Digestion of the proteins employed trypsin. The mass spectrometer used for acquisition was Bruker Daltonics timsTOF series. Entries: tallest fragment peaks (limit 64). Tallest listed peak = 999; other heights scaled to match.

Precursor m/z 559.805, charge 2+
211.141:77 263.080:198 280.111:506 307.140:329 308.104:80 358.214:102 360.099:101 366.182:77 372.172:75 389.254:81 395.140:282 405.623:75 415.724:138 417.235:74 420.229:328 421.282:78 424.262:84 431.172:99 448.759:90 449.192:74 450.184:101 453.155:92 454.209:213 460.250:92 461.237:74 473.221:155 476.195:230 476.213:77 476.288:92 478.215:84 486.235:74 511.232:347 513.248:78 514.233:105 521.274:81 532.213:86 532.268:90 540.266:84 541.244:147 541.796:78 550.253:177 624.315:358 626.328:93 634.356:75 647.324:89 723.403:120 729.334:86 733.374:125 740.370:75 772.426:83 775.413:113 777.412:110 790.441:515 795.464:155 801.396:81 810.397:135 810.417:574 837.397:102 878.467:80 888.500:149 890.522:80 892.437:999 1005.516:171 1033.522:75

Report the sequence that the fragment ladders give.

The precursor ion (m/z 559.805, charge 2+) has a neutral mass of 1117.595 Da.

y ions in order from the C-terminus, measured from water plus a proton (19.018):
y2 307.140: +288.122 = possibly C(+57.02) + K (order not shown)
y3 420.229: +113.089 = L/I
y4 521.274: +101.045 = T
y5 634.356: +113.082 = L/I
y6 777.412: +143.056 = E(+14.02)
y7 892.437: +115.025 = D
y8 1005.516: +113.079 = L/I
End of the y ladder to MH+: 113.09 = L/I

The steps fix LLDE[Methyl]LTL<gap 288.122>, where a mass stands for residues that they leave open. Leu and Ile weigh the same, so both are written L.

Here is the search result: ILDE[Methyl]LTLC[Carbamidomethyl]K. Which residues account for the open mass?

- C[Carbamidomethyl]K: calculated 288.126, observed 288.122
Total: 1117.605 Da calculated, 1117.595 Da from the precursor.

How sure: 85%
Fragment assignments: 307.140 = y2 | 420.229 = y3 | 521.274 = y4 | 634.356 = y5 | 777.412 = y6 | 892.437 = y7 | 1005.516 = y8 | 372.172 = internal-LDE[Methyl] | 473.221 = internal-DE[Methyl]LT